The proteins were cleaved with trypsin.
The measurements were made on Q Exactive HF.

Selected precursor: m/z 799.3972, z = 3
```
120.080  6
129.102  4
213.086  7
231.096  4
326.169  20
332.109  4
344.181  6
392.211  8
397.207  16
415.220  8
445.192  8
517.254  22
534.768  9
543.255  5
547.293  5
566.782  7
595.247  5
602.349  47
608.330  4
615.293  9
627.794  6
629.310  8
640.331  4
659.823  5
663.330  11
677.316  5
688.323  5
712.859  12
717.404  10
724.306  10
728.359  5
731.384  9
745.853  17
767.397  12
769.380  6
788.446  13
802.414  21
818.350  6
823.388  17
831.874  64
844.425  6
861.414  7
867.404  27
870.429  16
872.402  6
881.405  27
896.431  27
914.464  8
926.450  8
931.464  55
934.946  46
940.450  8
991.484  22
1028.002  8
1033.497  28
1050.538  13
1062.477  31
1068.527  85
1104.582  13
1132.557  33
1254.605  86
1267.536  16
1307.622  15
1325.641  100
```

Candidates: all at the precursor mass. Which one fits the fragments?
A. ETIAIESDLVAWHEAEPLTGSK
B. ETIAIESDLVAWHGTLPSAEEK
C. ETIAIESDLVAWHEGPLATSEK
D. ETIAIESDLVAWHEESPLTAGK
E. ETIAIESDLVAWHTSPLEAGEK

(A)
Series b and y, matched ions: 16 for A, 13 for B, 13 for C, 13 for D and 13 for E.

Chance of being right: 0.99
Labelled peaks: y4 at 392.21, y6 at 602.35, y7 at 731.38, y9 at 931.46, y10 at 1068.53, y10(2+) at 534.77, y11 at 1254.61, y12 at 1325.64, y12(2+) at 663.33, y13(2+) at 712.86, y16(2+) at 870.43, y17(2+) at 934.95, y18(2+) at 991.48, b2 at 231.10, b3 at 344.18, b4 at 415.22, y1-H2O at 129.10, y12-H2O at 1307.62, y16-H2O(2+) at 861.41, b2-H2O at 213.09, b3-H2O at 326.17, b4-H2O at 397.21, int. ESD at 332.11, int. IESD at 445.19